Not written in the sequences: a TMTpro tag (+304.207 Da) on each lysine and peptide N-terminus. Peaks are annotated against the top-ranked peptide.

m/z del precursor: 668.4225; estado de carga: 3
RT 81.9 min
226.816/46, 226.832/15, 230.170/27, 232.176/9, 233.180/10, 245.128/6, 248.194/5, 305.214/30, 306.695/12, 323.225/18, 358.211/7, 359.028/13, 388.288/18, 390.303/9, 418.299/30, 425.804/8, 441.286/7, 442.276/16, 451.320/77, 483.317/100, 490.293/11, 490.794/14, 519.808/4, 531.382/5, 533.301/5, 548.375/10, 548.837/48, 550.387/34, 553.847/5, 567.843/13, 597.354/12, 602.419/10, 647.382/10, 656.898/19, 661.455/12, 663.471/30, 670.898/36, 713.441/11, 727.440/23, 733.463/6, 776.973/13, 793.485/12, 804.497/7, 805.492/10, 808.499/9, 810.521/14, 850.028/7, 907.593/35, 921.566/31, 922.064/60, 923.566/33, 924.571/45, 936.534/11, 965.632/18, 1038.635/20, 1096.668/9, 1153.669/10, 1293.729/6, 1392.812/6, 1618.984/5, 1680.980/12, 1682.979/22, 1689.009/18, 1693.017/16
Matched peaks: 451.320 y1 +K; 550.387 y2 +V; 663.471 y3 +L; 907.593 y5 +PF; 1038.635 y6 +M; 1153.669 y7 +D; 793.485 y8^2 +K; 418.299 b1 +I; 425.804 b2^2 +K; 965.632 b3 +D; 483.317 b3^2; 1096.668 b4 +M; 548.837 b4^2; 670.898 b6^2 +PF; 727.440 b7^2 +L; 776.973 b8^2 +V; 390.303 a1; 245.128 internal PF; 358.211 internal PFL; 305.214 tag ion
Peptide call: IKDMPFLVK
ID confidence: very high
PTMs: only the fixed ones | Chemical formula: C76[13C]21H162N14[15N]6O21S | Calculated mass: 2002.2471 Da | Precursor mass error: -0.7 ppm | Intensity explained: 46% | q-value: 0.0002 | Taxon: Bdellovibrio bacteriovorus | Neutral mass: 2002.246 Da

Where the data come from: The sample is from Bdellovibrio bacteriovorus HD100. Recorded for this sample: strain: HD100 and K-12 MG1655; material: cell pellet; genotype: wild type; medium: Ca/HEPES buffer. The peptides result from digestion with trypsin. Mass spectrometer used: Orbitrap Fusion Lumos.